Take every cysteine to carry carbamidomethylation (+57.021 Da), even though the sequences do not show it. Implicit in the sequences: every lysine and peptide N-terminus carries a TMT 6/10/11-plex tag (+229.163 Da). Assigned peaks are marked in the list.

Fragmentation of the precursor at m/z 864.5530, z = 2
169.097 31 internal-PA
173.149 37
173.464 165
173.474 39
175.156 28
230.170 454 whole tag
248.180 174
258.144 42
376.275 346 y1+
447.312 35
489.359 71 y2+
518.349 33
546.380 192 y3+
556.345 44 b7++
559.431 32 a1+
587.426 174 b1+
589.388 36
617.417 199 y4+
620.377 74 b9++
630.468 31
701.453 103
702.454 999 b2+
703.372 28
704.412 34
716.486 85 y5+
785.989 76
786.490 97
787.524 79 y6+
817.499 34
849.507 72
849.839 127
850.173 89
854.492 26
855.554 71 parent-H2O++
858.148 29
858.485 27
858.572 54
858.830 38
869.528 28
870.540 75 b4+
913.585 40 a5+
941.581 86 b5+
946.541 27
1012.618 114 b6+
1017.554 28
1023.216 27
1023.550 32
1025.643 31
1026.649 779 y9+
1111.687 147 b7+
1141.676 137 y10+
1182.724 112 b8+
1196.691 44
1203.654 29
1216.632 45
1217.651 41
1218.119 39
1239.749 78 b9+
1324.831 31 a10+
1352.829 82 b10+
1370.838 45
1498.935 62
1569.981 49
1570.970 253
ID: KDPAAAVAGLK
Probability: 99%
PTMs: only the fixed ones | Molecular formula: C70[13C]12H141N16[15N]3O20 | Calculated mass: 1727.0914 Da | Source protein: Aminopeptidase (CTHT_0020550, G0S3C8) | Precursor neutral mass: 1727.091 Da

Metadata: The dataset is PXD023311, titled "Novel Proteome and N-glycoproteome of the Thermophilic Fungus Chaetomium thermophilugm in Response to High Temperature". Species of origin: Thermochaetoides thermophila. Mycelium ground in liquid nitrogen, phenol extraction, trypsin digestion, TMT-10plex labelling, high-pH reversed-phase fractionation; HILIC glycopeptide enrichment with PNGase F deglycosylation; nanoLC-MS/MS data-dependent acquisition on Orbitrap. Proteolysis was carried out with trypsin. The fragmentation method was HCD, and the measurements were made on Q Exactive Plus.